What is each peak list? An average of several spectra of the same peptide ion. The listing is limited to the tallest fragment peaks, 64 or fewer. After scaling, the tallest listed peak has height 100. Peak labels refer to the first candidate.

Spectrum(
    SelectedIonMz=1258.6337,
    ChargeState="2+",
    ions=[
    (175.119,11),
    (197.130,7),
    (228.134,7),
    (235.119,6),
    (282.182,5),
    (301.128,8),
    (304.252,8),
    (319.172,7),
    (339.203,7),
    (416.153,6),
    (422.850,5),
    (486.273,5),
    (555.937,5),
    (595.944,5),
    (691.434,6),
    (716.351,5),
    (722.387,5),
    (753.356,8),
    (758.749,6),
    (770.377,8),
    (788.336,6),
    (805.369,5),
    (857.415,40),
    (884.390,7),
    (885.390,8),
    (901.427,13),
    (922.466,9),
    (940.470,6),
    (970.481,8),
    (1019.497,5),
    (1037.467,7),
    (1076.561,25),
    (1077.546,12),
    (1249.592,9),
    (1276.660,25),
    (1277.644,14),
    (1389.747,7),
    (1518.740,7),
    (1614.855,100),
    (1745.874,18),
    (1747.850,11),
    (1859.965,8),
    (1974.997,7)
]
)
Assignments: 175.119 -> y1, 319.172 -> y3, 1076.561 -> y11, 1276.660 -> y13, 1389.747 -> y14, 1614.855 -> y16, 1745.874 -> y17, 753.356 -> b7-H2O, 884.390 -> b8-H2O, 885.390 -> b8-NH3, 339.203 -> internal-PQI, 1277.644 -> y13 iso1
Proposed sequence: GAIN[+0.9840]WDLMPQISIGAAGWTTLGSR [uncertain]; or GAINWDLMPQ[+0.9840]ISIGAAGWTTLGSR [outside chance]
The site of the modification is ambiguous.
From protein: Protease 7 (ompT, P09169) | Protein's organism: Escherichia coli

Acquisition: Source species: Escherichia coli. Fragmented using HCD.